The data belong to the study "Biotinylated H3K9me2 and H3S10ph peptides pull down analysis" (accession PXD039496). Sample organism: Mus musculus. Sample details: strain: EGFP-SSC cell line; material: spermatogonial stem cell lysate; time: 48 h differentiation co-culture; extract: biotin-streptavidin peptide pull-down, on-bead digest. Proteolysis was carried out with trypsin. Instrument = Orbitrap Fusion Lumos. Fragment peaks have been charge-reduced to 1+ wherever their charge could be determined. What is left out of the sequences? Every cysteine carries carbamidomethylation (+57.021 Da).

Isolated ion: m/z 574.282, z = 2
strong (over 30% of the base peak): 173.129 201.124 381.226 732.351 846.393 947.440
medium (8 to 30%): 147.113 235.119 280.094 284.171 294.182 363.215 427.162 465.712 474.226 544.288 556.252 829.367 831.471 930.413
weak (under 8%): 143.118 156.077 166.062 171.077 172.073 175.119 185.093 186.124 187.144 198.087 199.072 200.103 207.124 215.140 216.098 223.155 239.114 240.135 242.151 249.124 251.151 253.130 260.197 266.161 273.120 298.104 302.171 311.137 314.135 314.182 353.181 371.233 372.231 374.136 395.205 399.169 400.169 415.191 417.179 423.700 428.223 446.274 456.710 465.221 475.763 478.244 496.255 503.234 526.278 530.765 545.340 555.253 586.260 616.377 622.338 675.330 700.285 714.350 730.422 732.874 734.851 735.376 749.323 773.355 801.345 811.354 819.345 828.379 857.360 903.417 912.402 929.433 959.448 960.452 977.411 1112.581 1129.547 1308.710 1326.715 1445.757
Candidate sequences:
#1 SLTNGMYPHK - 99%
Mods: none; Monoisotopic mass: 1146.5492 Da; Intensity explained: 68%; Bonds covered: 9 of 9; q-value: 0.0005; Protein match: Large ribosomal subunit protein eL6 (Rpl6, P47911); Taxon: Mus musculus; Cleavage: one end was not made by the enzyme
Peak labels:
y1: 147.113
int. NG: 172.073
a2: 173.129
int. LT-CO: 187.144
int. TN-H2O: 198.087
b2: 201.124
int. PH-CO: 207.124
int. LT: 215.140
int. TN: 216.098
int. PH: 235.119
y2-H2O: 266.161
int. TNG: 273.120
y2: 284.171
b3: 302.171
y3-H2O: 363.215
y3: 381.226
y7-NH3²⁺: 415.191
y7²⁺: 423.700
y8-H2O²⁺: 465.221
y8-NH3²⁺: 465.712
y8²⁺: 474.226
y4-H2O: 526.278
y9²⁺: 530.765
y4: 544.288
b6-H2O: 586.260
y5: 675.330
y6: 732.351
b7-H2O: 749.323
y7-NH3: 829.367
y7: 846.393
y8-H2O: 929.433
y8-NH3: 930.413
y8: 947.440